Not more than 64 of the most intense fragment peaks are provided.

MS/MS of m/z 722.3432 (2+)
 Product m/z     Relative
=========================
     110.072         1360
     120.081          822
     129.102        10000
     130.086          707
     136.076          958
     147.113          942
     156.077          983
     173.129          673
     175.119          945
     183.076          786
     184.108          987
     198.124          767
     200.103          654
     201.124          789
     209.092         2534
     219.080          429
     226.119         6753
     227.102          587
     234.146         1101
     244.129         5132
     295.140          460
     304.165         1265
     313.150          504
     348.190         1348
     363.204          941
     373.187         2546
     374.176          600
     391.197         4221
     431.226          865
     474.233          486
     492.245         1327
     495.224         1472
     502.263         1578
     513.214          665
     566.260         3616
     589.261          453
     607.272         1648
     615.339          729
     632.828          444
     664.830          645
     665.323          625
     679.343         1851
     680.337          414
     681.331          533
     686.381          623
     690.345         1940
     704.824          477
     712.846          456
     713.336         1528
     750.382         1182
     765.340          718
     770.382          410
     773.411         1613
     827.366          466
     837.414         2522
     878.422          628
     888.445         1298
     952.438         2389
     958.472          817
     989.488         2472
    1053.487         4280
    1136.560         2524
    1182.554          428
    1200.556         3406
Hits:
- DKFTDSAIAM[Oxidation]NSK: 0.99
Modified residues: oxidation on M10
Chemical formula: C60H98N16O23S
Mass error: +0.5 ppm
Explained intensity: 80%
Cleavages seen: 12 of 12
Species: Mus musculus
Measured neutral mass: 1442.672 Da
Peak assignments:
147.11,y1+ +K
234.15,y2+ +S
348.19,y3+ +N
495.22,y4+ +M[Oxidation]
566.26,y5+ +A
679.34,y6+ +I
750.38,y7+ +A
837.41,y8+ +S
952.44,y9+ +D
1053.49,y10+ +T
1200.56,y11+ +F
664.83,y12++ +K
244.13,b2+ +DK
391.20,b3+ +F
492.25,b4+ +T
607.27,b5+ +D
765.34,b7+ +SA
878.42,b8+ +I
129.10,y1-H2O+
130.09,y1-NH3+
431.23,y4-CH4SO+
502.26,y5-CH4SO+
686.38,y7-CH4SO+
773.41,y8-CH4SO+
888.45,y9-CH4SO+
989.49,y10-CH4SO+
1136.56,y11-CH4SO+
1182.55,y11-H2O+
632.83,y12-CH4SO++
226.12,b2-H2O+
227.10,b2-NH3+
373.19,b3-H2O+
474.23,b4-H2O+
589.26,b5-H2O+
363.20,a3+
690.35,p-CH4SO++
713.34,p-H2O++
219.08,int AM[Oxidation]
120.08,imm. F

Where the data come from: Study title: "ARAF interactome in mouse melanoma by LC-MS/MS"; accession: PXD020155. Sample: Mus musculus. The sample: strain: NRAS-mutated mouse melanoma cells; material: cultured melanoma cells; medium: HAM F-12 with 10% fetal bovine serum; extract: anti-ARAF immunoprecipitation, on-bead tryptic digest. Proteins were digested with trypsin. Instrument: Q Exactive HF-X (fragmentation by HCD).